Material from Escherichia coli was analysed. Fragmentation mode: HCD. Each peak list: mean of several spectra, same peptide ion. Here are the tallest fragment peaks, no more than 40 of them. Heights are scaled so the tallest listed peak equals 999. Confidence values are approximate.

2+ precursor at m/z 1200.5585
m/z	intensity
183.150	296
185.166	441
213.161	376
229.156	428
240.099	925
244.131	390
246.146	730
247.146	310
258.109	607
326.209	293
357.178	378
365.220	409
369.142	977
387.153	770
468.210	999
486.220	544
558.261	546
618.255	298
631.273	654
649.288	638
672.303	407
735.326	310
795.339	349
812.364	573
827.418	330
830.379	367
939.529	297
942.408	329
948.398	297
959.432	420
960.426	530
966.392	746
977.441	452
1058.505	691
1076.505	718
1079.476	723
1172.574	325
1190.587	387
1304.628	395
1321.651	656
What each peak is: 246.146 (y2 +IN), 1321.651 (y12), 258.109 (b2 +EQ), 387.153 (b3 +E), 486.220 (b4 +V), 649.288 (b5 +Y), 966.392 (b8 +MGE), 1079.476 (b9 +I), 1304.628 (y12-NH3), 240.099 (b2-H2O), 369.142 (b3-H2O), 468.210 (b4-H2O), 631.273 (b5-H2O), 185.166 (VI-CO internal), 213.161 (VI internal), 247.146 (FV internal), 357.178 (QEV internal), 558.261 (PLMTD internal), 672.303 (PLMTDN internal)
Rank 1: EQEVYMGEIPLMTDNGTFVIN
Probability correct: 90%
Monoisotopic mass: 2399.1025 Da; Explained intensity: 58%; Backbone bonds with an ion: 7 of 20; Residues the ladder does not order: E1-Q2, M6-E8, P10-V19, I20-N21